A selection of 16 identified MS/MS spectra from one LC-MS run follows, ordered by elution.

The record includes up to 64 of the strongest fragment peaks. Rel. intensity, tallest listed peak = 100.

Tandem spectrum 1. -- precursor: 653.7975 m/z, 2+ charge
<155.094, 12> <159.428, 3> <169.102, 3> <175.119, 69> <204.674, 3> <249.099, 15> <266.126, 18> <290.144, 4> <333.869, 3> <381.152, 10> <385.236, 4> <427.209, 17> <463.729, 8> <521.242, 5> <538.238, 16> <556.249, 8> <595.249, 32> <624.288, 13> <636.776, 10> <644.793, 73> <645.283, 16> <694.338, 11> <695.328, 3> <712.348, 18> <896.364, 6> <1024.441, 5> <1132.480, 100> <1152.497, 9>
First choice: HQDVDREHDR (almost certain)
Identified fragments:
b9	1132.480
prec-H2O++	644.793
y1	175.119
b5	595.249
b2	266.126
y5	712.348
y3	427.209
y4-H2O	538.238
prec-NH3++	645.283
b2-NH3	249.099
y5-H2O	694.338
b3	381.152
y9-NH3	1152.497
y7++	463.729
y4	556.249
y8-NH3	1024.441
y8++	521.242
y2	290.144
y5-NH3	695.328

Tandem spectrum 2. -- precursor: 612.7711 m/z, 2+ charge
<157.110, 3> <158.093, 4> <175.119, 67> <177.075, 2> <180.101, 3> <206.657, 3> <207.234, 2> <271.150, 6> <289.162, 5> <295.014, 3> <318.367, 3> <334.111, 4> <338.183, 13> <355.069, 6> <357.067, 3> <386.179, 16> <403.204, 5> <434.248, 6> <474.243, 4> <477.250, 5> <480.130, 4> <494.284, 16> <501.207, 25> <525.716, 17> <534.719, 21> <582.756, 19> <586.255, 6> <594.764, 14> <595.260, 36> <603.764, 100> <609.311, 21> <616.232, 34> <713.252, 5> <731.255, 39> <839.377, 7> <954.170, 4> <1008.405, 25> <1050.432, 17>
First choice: GGRDDDDYRR (almost certain)
Identified fragments:
prec-H2O++	603.764
y1	175.119
b7	731.255
b6	616.232
b5	501.207
y4	609.311
b9	1050.432
b9++	525.716
b4	386.179
y3	494.284
y6	839.377
b3	271.150
y3-NH3	477.250
b7-H2O	713.252
y1-NH3	158.093
y1-H2O	157.110

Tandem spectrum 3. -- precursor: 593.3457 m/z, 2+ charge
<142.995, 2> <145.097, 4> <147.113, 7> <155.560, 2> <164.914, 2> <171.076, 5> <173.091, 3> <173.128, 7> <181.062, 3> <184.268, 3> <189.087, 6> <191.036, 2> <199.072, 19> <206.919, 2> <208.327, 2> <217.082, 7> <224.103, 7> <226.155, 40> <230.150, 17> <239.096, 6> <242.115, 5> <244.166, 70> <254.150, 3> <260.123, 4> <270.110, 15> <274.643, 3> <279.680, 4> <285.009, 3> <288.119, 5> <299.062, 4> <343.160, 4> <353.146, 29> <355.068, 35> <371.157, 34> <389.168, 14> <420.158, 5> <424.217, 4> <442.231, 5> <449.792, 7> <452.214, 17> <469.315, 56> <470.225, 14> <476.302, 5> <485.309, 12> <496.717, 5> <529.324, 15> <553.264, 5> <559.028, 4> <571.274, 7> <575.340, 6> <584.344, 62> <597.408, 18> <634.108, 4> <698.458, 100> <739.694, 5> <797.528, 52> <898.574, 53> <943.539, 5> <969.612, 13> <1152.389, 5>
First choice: ESATVTKPKPK (almost certain)
Identified fragments:
y6	698.458
y2	244.166
prec-H2O++	584.344
y4	469.315
y8	898.574
y7	797.528
y2-H2O	226.155
b4-H2O	371.157
b2-H2O	199.072
y5	597.408
int. TK	230.150
b3-H2O	270.110
b4	389.168
b5-H2O	470.225
y9	969.612
y9++	485.309
y1	147.113
b6-H2O	571.274
b2	217.082
y8++	449.792
a2	189.087
b3	288.119
y9-H2O++	476.302
int. AT-CO	145.097
a3	260.123
int. AT	173.091

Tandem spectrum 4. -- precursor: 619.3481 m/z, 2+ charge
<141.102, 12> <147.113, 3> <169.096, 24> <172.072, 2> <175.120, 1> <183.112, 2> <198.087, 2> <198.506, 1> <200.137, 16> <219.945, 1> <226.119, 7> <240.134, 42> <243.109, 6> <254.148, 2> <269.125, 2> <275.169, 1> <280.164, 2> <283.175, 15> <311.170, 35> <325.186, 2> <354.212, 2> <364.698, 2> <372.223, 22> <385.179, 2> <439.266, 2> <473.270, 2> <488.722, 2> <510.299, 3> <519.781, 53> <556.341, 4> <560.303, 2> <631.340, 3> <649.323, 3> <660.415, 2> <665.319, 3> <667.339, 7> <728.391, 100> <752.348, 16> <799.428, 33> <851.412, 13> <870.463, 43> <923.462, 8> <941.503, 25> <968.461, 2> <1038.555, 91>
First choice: AKPAAAPASTPQK (almost certain)
Identified fragments:
y7	728.391
y11	1038.555
y11++	519.781
y9	870.463
int. PAA	240.134
int. PAAA	311.170
y8	799.428
y10	941.503
int. PA	169.096
y3	372.223
b2	200.137
int. PA-CO	141.102
int. PQ	226.119
y6	631.340
b6	510.299
y1	147.113
y7++	364.698
b3-NH3	280.164
b5	439.266
y5	560.303
y3-H2O	354.212
y4	473.270
b2-NH3	183.112
y2	275.169

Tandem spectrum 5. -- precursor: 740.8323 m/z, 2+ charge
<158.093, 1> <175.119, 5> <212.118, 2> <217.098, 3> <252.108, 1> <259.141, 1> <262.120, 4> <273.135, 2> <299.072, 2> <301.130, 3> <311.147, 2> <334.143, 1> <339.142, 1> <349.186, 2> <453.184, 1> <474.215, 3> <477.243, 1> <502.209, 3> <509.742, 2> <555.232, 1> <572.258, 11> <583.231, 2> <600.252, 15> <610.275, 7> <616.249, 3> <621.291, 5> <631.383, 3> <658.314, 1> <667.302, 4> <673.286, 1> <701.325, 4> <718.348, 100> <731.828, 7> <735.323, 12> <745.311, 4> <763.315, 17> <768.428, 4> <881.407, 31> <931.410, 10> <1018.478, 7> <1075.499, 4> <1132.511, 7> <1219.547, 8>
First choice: FNSGGHYPGSQSSR (almost certain)
Identified fragments:
y7	718.348
y8	881.407
b7	763.315
b6	600.252
a7	735.323
a6	572.258
y12	1219.547
y11	1132.511
prec-H2O++	731.828
y12++	610.275
y9	1018.478
y6	621.291
y1	175.119
y7-NH3	701.325
y13++	667.302
y10	1075.499
b2	262.120
b7-H2O	745.311
int. HY	301.130
int. HY-CO	273.135
y3	349.186
y9++	509.742
b6-NH3	583.231
int. SGGH	339.142
int. GGH	252.108
y1-NH3	158.093
y4	477.243

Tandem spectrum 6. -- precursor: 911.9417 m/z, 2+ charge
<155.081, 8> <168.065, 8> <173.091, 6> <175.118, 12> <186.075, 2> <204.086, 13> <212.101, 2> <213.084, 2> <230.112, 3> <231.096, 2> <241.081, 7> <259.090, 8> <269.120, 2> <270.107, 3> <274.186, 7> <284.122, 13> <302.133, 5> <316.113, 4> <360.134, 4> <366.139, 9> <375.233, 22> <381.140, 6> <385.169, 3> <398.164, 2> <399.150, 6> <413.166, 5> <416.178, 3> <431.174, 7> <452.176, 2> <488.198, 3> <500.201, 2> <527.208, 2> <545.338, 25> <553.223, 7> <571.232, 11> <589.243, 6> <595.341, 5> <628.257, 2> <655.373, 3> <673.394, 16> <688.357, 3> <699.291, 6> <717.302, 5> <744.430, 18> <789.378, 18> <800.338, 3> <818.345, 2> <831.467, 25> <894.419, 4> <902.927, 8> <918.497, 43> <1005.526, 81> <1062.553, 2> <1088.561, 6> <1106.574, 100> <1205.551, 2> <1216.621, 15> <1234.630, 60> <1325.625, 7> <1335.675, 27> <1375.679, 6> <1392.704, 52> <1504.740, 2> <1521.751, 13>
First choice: ATEEGTQTSSSAQGLTVR (almost certain)
Identified fragments:
y11	1106.574
y10	1005.526
y12	1234.630
y14	1392.704
y9	918.497
y13	1335.675
y8	831.467
y5	545.338
y3	375.233
y7	744.430
y6	673.394
y12-H2O	1216.621
b3-H2O	284.122
y15	1521.751
y1	175.118
b6-H2O	571.232
b2-H2O	155.081
int. EE	259.090
prec-H2O++	902.927
int. EE-H2O	241.081
y2	274.186
b4	431.174
y11-H2O	1088.561
b7-H2O	699.291
b2	173.091
y14-NH3	1375.679
b6	589.243
b3	302.133
b4-H2O	413.166
b7	717.302
int. EEG	316.113
b5	488.198
b8-H2O	800.338
int. TQ	230.112
int. EGTQ	416.178
int. TQ-H2O	212.101
int. TE	231.096
b8	818.345
int. TE-H2O	213.084

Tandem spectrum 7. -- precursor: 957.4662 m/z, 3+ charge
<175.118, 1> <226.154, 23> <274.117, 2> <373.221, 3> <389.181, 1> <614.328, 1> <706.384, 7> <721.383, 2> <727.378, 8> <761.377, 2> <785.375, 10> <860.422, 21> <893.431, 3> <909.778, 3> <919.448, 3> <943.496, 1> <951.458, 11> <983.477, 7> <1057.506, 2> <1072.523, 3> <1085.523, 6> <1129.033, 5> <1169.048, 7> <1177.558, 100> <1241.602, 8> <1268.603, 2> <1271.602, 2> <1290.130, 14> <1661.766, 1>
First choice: GSFPKPSGFGAGTSAPRPQSNDSHQLSR (highly likely)
Identified fragments:
y23++	1177.558
int. PK	226.154
y25+++	860.422
y25++	1290.130
prec-H2O+++	951.458
y24++	1241.602
y6	727.378
y19++	983.477
y23-NH3++	1169.048
y21++	1085.523
y22++	1129.033
b22++	1072.523
y17++	919.448
int. FPK	373.221
b3-H2O	274.117
y13++	761.377
y11	1268.603
y1	175.118
b6	614.328
b4	389.181

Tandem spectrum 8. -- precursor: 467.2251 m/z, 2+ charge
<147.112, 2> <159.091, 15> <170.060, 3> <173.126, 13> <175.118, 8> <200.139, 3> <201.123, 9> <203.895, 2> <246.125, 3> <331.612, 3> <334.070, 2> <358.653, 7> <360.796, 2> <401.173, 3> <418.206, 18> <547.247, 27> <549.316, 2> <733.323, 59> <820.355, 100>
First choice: ISWENER (almost certain)
Identified fragments:
y6	820.355
y5	733.323
y4	547.247
y3	418.206
imm W	159.091
a2	173.126
b2	201.123
y1	175.118
y5-NH3++	358.653
y3-NH3	401.173

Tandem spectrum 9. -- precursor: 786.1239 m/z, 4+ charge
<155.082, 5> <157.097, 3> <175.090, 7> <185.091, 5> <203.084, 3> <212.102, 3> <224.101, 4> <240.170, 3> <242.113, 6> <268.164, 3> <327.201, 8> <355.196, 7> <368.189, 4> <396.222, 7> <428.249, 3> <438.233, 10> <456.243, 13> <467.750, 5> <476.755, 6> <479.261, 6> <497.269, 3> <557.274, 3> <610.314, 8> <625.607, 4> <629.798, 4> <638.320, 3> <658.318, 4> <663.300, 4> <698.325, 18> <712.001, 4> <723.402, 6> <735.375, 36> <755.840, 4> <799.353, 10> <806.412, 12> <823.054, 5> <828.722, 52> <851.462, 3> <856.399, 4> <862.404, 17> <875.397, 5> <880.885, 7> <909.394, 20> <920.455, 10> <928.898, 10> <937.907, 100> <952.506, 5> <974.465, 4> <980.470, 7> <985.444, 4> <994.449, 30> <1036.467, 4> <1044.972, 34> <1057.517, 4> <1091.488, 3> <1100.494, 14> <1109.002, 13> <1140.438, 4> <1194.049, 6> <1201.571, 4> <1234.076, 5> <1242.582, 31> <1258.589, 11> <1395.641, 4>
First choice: MAPSGLTPGIQTLGGYSDHGGSHNAPSTFGAR (almost certain)
Identified fragments:
y19++	937.907
y25+++	828.722
y7	735.375
y21++	1044.972
y25++	1242.582
y20++	994.449
y18++	909.394
y14++	698.325
y26+++	862.404
y22-NH3++	1100.494
y22++	1109.002
int. PSGLT	456.243
y8	806.412
y13	1258.589
y19-H2O++	928.898
y9	920.455
y16++	799.353
y17++	880.885
a2	175.090
y30+++	980.470
int. PGIQ	396.222
int. PSGL	355.196
y24++	1194.049
int. PSG	242.113
int. PG	155.082
int. PS	185.091
y25-NH3++	1234.076
y20-H2O++	985.444
y20+++	663.300
y13++	629.798
y14	1395.641
y19+++	625.607
y15++	755.840
b7	658.318
y10	1057.517
y12	1201.571
int. PSG-H2O	224.101
y7++	368.189
y21-NH3++	1036.467
int. PGIQT	497.269
y6	638.320
b6	557.274
int. PGI	268.164
b2	203.084
int. PS-CO	157.097

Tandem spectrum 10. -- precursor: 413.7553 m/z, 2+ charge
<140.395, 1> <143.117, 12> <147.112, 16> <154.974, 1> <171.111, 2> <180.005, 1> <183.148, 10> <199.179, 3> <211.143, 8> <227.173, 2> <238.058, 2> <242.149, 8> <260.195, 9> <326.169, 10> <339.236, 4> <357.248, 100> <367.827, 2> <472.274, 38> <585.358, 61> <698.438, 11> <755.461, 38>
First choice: AGIIDPLK (almost certain)
Identified fragments:
y3	357.248
y5	585.358
y4	472.274
y7	755.461
y1	147.112
int. GI-CO	143.117
y6	698.438
int. IDP	326.169
int. PL-CO	183.148
y2	260.195
int. PL	211.143
b3	242.149
y3-H2O	339.236
int. II-CO	199.179
int. GI	171.111
int. II	227.173

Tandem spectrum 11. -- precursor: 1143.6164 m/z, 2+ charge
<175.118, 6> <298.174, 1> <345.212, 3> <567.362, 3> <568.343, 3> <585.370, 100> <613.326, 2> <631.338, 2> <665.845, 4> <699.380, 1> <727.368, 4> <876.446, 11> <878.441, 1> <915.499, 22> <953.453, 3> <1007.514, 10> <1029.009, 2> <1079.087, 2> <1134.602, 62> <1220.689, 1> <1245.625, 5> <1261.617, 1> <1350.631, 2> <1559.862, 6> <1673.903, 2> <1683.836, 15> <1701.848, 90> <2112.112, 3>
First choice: ELVDRNPELGHVLNDPSILR (highly likely)
Identified fragments:
y5	585.370
b15	1701.848
prec-H2O++	1134.602
y16++	915.499
b15-H2O	1683.836
y14	1559.862
y1	175.118
b6	727.368
y5-NH3	568.343
y5-H2O	567.362
b8	953.453
b19	2112.112
y15	1673.903
b5	613.326
y19++	1079.087
y11	1220.689
int. PSI	298.174
a6	699.380

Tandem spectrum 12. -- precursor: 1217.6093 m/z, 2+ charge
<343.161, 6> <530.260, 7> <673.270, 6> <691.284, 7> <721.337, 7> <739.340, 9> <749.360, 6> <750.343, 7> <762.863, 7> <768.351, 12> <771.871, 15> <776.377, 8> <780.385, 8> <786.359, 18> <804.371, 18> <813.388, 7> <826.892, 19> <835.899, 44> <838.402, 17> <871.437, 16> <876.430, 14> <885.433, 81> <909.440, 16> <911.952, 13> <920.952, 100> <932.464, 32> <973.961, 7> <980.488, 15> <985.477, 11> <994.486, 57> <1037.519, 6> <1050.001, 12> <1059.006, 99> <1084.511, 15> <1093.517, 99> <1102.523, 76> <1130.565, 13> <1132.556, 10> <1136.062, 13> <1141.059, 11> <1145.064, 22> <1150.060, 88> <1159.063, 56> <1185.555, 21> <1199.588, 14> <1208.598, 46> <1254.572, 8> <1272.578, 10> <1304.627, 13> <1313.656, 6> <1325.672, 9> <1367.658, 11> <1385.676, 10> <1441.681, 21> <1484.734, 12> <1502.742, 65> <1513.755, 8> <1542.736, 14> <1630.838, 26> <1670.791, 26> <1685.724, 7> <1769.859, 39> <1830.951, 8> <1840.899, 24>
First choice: GLGDSSSSLKPTSSHTQVAFESIV (almost certain)
Identified fragments:
b19++	920.952
b21++	1059.006
b22-H2O++	1093.517
b23-H2O++	1150.060
b18++	885.433
b22++	1102.523
y14	1502.742
b20++	994.486
b23++	1159.063
prec-H2O++	1208.598
b17++	835.899
b18	1769.859
b10	932.464
y15	1630.838
b17	1670.791
b19	1840.899
b15	1441.681
b17-H2O++	826.892
b9-H2O	786.359
b9	804.371
b16++	771.871
b18-H2O++	876.430
b16	1542.736
b13-H2O	1199.588
b14	1304.627
b12	1130.565
b19-H2O++	911.952
y14-H2O	1484.734
b21-H2O++	1050.001
b20-H2O++	985.477
y22++	1132.556
a9	776.377
y17	1830.951
b8	691.284
b16-H2O++	762.863
y20-H2O++	1037.519
b8-H2O	673.270
b4	343.161

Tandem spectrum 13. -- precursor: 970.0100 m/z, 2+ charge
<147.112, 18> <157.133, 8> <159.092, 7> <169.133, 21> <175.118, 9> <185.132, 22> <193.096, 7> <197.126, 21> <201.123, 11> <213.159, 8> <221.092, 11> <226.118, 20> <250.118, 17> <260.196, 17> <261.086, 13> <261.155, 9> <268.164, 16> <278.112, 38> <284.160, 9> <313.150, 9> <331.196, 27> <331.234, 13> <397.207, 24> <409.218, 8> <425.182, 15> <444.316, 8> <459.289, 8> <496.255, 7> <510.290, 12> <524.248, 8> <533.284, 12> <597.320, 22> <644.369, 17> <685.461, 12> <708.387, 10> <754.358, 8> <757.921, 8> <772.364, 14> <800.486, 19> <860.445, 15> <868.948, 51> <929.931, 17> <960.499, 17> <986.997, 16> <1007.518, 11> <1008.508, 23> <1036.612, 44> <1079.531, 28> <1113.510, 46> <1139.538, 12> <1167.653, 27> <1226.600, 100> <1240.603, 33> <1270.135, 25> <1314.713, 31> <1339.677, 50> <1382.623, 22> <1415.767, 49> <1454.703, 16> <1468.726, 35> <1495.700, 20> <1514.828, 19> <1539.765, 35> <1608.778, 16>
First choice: GYGFVTFMHVDGALLALK (almost certain)
Identified fragments:
y13	1415.767
y10	1036.612
b3	278.112
y12	1314.713
y11	1167.653
b13	1382.623
b14	1495.700
y14	1514.828
y8	800.486
y1	147.112
y2	260.196
a3	250.118
b15	1608.778
b4	425.182
b7	772.364
y3	331.234
b10	1139.538
y7	685.461
b2	221.092
y13++	708.387
y4	444.316
b5	524.248
y14++	757.921
b7-H2O	754.358
a5	496.255
a2	193.096

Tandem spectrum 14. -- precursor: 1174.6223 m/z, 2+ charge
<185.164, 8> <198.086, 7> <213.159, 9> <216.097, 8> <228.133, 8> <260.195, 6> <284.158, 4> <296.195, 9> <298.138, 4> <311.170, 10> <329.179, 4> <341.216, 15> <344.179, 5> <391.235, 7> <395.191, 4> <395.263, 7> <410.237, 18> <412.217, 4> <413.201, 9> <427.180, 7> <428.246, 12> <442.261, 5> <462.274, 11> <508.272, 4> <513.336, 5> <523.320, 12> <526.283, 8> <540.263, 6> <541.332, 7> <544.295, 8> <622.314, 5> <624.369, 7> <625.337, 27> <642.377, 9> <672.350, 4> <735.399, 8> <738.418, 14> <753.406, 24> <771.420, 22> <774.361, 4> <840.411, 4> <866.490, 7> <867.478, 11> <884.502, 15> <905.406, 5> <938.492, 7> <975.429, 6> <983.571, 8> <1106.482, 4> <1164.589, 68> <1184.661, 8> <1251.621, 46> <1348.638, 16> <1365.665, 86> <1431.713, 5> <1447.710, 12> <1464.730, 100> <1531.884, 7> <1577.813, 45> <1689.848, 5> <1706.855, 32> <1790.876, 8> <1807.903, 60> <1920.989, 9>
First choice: IVQSLTEIVNSPEAEIYAMLK (almost certain)
Identified fragments:
y13	1464.730
y12	1365.665
y10	1164.589
y16	1807.903
y11	1251.621
y14	1577.813
y15	1706.855
y5	625.337
b7-H2O	753.406
b7	771.420
b4-H2O	410.237
y12-NH3	1348.638
b8	884.502
b3	341.216
y6	738.418
b4	428.246
b5-H2O	523.320
y13-NH3	1447.710
y4	462.274
b8-NH3	867.478
int. QSL-H2O	311.170
b2	213.159
y17	1920.989
b6	642.377
a2	185.164
y16-NH3	1790.876
b9	983.571
int. VQ	228.133
int. QS	216.097
b8-H2O	866.490
y3	391.235
b5	541.332
int. PEAE	427.180
y8	938.492
b6-H2O	624.369
int. QS-H2O	198.086
int. PEAEI	540.263
y2	260.195
int. LTE	344.179
a5	513.336
int. PEA	298.138
int. QSL	329.179

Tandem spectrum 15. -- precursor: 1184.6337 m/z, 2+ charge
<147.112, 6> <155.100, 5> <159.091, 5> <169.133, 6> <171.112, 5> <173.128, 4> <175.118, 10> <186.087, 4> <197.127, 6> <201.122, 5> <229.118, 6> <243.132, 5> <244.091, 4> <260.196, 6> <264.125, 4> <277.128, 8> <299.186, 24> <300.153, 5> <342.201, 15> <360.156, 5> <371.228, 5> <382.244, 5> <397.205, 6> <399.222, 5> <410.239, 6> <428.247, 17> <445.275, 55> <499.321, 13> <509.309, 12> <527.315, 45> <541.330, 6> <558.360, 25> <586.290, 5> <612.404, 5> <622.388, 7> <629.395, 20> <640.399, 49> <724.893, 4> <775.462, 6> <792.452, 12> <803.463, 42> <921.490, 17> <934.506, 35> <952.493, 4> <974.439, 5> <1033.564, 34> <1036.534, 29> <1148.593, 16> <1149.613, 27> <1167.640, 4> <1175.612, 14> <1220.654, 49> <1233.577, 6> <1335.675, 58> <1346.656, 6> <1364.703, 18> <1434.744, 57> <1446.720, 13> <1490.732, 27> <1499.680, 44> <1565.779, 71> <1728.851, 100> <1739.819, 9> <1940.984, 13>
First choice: KGIEVLYMVDAIDEYAIGQLK (highly likely)
Identified fragments:
y15	1728.851
y14	1565.779
y12	1335.675
y13	1434.744
y4	445.275
b6	640.399
y11	1220.654
b5	527.315
b7	803.463
b8	934.506
b9	1033.564
y9	1036.534
y10	1149.613
y5	558.360
y6	629.395
y8	921.490
b4	428.247
b10	1148.593
int. IEV	342.201
prec-H2O++	1175.612
a5	499.321
y17	1940.984
b5-H2O	509.309
y7	792.452
b6-H2O	622.388
b4-H2O	410.239
y2	260.196
int. EV	229.118
y1	147.112
y5-NH3	541.330
a7	775.462
a6	612.404
int. GIE	300.153
int. EV-CO	201.122
y3-NH3	371.228
int. IE	243.132
int. GIEV	399.222
int. GI	171.112
int. GQ	186.087

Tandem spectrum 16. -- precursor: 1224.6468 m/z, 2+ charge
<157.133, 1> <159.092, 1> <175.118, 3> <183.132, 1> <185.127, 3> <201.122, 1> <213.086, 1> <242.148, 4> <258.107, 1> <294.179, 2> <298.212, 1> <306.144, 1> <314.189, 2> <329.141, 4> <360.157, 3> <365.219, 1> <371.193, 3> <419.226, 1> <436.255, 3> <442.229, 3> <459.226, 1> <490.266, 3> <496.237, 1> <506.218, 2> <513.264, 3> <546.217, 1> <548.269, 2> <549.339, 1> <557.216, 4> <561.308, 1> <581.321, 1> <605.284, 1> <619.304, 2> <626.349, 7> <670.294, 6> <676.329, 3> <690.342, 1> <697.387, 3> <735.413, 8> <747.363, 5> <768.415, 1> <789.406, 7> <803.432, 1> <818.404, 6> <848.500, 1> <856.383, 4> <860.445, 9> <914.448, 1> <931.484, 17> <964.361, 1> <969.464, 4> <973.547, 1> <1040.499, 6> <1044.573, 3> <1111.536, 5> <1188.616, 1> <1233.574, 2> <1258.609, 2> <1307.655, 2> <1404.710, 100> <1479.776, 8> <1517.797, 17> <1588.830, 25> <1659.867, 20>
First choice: AILQEAYAAIPNSEEIWLAAFK (almost certain)
Identified fragments:
y12	1404.710
y14	1588.830
y15	1659.867
y13	1517.797
b9	931.484
b8	860.445
y6	735.413
b7	789.406
b6	626.349
int. LQ	242.148
int. PNSEE	557.216
b2	185.127
int. LQE	371.193
b10	1044.573
y4	436.255
int. LQEA	442.229
y2	294.179
y11	1307.655
y5	549.339
y7	848.500
b9-NH3	914.448
int. QE	258.107
int. AYA	306.144
b3	298.212
imm W	159.092
y3	365.219
a2	157.133
y4-NH3	419.226

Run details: Source species: Arabidopsis thaliana. Proteins were subjected to digestion with trypsin.